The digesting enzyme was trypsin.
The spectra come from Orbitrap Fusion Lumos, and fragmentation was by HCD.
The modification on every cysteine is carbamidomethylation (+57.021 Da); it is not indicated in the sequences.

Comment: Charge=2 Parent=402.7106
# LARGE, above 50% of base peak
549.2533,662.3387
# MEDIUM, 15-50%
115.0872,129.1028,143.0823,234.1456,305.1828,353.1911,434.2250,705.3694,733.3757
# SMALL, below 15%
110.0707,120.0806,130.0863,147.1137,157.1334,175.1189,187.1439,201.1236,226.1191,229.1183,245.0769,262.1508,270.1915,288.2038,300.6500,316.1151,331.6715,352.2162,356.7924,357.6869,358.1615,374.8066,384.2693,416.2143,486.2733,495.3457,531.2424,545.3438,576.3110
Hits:
1) AAELEGSK	uncertain
2) AALEEGSK	outside chance
The order of two neighbouring residues is in doubt.
Neutral mass: 803.407 Da
What each peak is for the leading candidate: y6 = 662.3387; a2 = 115.0872; y7 = 733.3757; b2 = 143.0823; y2 = 234.1456; y1-H2O = 129.1028; y1 = 147.1137; y6^2 = 331.6715; y1-NH3 = 130.0863